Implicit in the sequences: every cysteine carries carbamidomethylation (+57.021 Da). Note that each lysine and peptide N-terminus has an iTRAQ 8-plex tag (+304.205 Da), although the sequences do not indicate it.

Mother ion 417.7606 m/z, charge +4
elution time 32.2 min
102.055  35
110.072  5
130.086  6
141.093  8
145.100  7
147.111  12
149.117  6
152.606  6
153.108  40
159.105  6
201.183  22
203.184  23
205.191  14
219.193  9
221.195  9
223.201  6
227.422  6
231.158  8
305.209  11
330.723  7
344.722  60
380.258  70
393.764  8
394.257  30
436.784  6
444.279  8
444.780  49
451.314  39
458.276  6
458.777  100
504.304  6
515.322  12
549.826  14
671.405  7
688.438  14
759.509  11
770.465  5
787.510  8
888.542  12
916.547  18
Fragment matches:
ion	m/z
y1 +K	451.314
b1²⁺ +R	231.158
b3 +IN	688.438
b3²⁺	344.722
b4 +V	787.510
b4²⁺	394.257
b5 +E	916.547
b5²⁺	458.777
b6²⁺ +L	515.322
b3-NH3	671.405
b7-H2O²⁺	549.826
a4	759.509
immonium E	102.055
whole tag	305.209
Best hit: RINVELSTK
Conf.: almost certain, 99%
Alternative assignments: none
Modified residues: only the fixed ones | Calculated monoisotopic mass: 1667.0191 Da | Matched intensity: 50% | Bond coverage: 6 of 8 | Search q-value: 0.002 | Neutral mass: 1667.013 Da | Stretches of unproven order: I2-N3, S7-T8

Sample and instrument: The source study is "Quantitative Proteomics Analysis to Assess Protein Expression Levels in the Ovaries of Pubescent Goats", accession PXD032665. Derived from Capra hircus. Sample details: strain: Anhui white goat; material: ovary; itraq mix: prepubertal and pubertal ovaries. Protease used: trypsin. Source instrument: Q Exactive HF.